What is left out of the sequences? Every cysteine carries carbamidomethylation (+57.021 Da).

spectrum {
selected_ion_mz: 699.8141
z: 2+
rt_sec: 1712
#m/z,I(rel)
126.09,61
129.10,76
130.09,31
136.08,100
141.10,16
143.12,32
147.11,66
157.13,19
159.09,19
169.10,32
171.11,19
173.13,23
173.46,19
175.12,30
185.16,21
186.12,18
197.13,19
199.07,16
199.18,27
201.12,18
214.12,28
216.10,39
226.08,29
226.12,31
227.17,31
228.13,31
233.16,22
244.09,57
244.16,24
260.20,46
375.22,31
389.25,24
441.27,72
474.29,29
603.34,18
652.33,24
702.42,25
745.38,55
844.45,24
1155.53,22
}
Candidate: NEADSMVFQTQ[Deamidated]K
Match confidence: 0.40
Alternatives: NEADSMVFQ[Deamidated]TQK (0.15)
Fragment ions for the leading candidate: {"y1-H2O": 129.10, "y1-NH3": 130.09, "y1": 147.11, "a2": 216.10, "b2-H2O": 226.08, "b2": 244.09, "y5": 652.33, "y10": 1155.53}

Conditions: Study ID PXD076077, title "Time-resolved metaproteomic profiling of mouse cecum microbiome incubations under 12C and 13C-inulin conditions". Proteins were cut into peptides with trypsin. Tandem mass spectra were obtained on Orbitrap Fusion by means of HCD fragmentation.